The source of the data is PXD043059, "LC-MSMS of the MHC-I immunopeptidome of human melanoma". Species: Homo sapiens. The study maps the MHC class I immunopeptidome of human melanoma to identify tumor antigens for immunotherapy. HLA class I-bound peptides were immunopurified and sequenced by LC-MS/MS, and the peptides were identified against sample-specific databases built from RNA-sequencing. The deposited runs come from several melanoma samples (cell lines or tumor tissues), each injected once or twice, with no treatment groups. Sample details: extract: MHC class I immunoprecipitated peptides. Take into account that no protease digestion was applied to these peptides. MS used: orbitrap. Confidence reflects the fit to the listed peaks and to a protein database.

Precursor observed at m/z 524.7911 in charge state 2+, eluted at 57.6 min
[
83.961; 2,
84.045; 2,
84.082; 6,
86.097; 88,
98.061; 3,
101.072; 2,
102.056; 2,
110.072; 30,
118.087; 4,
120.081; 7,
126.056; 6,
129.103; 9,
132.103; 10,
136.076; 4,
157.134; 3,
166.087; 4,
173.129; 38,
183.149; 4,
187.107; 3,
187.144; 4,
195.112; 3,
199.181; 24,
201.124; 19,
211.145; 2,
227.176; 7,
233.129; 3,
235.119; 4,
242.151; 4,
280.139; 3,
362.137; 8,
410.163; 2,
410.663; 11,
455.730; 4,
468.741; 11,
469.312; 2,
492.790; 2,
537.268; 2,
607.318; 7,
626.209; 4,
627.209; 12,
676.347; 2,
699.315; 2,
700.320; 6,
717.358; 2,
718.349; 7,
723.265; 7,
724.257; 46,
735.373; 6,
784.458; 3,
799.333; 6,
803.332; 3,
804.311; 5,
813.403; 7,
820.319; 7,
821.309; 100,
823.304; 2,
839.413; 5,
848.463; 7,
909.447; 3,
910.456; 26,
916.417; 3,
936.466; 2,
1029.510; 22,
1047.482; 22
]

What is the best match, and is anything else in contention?
1. SLIQKVDM[Oxidation]V, 0.99

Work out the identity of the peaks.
{"86.097": "imm(L/I)", "173.129": "a2+", "201.124": "b2+", "362.137": "y3-H2O+", "718.349": "y6-NH3+", "848.463": "y7+", "607.318": "y5+", "84.082": "imm(K-NH3)", "735.373": "y6+", "118.087": "y1+", "784.458": "b7+", "717.358": "y6-H2O+", "84.045": "imm(Q-NH3)", "492.790": "parent-CH4SO++", "101.072": "imm(Q)", "469.312": "internal IQKV"}

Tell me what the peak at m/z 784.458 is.
The peak at m/z 784.458 is assigned to b7+, which represents the first 7 residues (SLIQKVD), charge 1+.

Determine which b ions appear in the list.
b2 and b7.

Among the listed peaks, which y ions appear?
y1, y5, y6 and y7.

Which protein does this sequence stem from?
Dystonin (DST, Q03001), residues 5038 to 5046.